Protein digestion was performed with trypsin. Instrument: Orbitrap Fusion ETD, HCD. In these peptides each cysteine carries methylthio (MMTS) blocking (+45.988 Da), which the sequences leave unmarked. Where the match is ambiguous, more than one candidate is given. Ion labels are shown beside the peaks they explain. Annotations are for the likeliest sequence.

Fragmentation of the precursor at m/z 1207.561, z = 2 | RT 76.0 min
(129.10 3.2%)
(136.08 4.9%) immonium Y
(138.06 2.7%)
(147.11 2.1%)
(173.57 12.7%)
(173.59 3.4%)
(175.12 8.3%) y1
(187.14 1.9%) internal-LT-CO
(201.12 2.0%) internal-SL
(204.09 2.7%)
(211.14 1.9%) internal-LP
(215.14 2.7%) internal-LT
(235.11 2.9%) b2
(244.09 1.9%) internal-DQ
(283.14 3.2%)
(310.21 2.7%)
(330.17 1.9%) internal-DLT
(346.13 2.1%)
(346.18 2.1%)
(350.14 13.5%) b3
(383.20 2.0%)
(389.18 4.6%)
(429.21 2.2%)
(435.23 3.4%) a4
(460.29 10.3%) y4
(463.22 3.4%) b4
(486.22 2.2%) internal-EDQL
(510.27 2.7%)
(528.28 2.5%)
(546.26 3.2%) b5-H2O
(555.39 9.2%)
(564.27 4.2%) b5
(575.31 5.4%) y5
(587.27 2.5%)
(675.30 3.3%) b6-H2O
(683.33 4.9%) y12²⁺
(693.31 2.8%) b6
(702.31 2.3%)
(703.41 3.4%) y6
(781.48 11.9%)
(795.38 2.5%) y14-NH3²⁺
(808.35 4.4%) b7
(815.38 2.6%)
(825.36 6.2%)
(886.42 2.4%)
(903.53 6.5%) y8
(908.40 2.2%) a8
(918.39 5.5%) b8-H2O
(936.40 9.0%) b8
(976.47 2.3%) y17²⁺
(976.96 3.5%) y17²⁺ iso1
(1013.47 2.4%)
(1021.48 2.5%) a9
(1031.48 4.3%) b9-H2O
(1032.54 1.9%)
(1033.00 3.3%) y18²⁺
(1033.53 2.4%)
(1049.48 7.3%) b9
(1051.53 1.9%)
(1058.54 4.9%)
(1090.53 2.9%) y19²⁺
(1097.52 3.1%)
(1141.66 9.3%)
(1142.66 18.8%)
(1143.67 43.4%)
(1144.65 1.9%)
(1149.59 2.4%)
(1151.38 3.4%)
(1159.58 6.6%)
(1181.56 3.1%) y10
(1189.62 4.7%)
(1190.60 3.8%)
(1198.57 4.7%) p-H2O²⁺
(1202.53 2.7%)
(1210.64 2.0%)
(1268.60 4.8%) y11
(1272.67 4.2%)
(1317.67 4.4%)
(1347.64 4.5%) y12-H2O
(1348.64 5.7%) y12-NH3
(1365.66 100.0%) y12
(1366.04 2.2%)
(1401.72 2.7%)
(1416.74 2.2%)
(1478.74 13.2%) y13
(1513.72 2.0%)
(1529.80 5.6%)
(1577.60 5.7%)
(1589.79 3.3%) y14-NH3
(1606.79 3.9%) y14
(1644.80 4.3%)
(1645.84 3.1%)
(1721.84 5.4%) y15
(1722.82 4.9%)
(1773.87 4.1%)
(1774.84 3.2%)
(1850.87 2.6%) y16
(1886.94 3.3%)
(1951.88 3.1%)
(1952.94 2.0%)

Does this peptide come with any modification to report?
Modifications to report: none.

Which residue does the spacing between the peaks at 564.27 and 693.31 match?
Gap: 129.04 | Match: glutamate (E) | Residue mass: 129.04

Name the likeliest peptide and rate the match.
YADLTEDQLPSCESLKDTIAR 99%

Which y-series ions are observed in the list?
y1, y4, y5, y6, y8, y10, y11, y12, y13, y14, y15, y16, y17, y18 and y19.

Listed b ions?
b2, b3, b4, b5, b6, b7, b8 and b9.

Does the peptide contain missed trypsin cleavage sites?
1 (after K16).